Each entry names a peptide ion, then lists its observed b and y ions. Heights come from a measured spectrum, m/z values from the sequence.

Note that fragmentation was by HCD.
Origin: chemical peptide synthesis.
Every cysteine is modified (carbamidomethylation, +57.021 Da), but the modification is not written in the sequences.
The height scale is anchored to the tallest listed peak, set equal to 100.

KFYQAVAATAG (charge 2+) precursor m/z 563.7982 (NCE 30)
147.076 70 y2+
248.124 28 y3+
276.171 4 b2+
319.161 5 y4+
319.668 8 b5++
369.203 26 b6++
390.198 4 y5+
404.721 38 b7++
439.234 4 b3+
440.240 12 b8++
489.267 2 y6+
490.764 16 b9++
526.282 2 b10++
567.293 9 b4+
638.330 40 b5+
737.398 100 b6+
808.435 73 b7+
879.472 71 b8+
980.520 46 b9+

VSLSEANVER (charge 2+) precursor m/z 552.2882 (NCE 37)
175.119 20 y1+
187.108 20 b2+
304.162 5 y2+
403.230 5 y3+
517.273 13 y4+
588.310 41 y5+
717.353 31 y6+
804.385 100 y7+
917.469 32 y8+
1004.501 37 y9+

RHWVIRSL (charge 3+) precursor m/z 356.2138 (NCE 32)
110.071 13 immonium H
132.102 4 y1+
147.587 24 b2++
219.134 5 y2+
240.627 25 b3++
290.161 2 b4++
294.167 99 b2+
375.235 48 y3+
480.247 23 b3+
488.319 100 y4+
579.315 7 b4+
587.388 78 y5+
773.467 13 y6+

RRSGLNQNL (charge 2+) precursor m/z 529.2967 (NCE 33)
132.102 14 y1+
246.145 23 y2+
313.210 15 b2+
342.699 51 b6++
406.728 51 b7++
463.749 100 b8++
570.347 8 b5+
684.390 17 b6+
901.485 8 y8+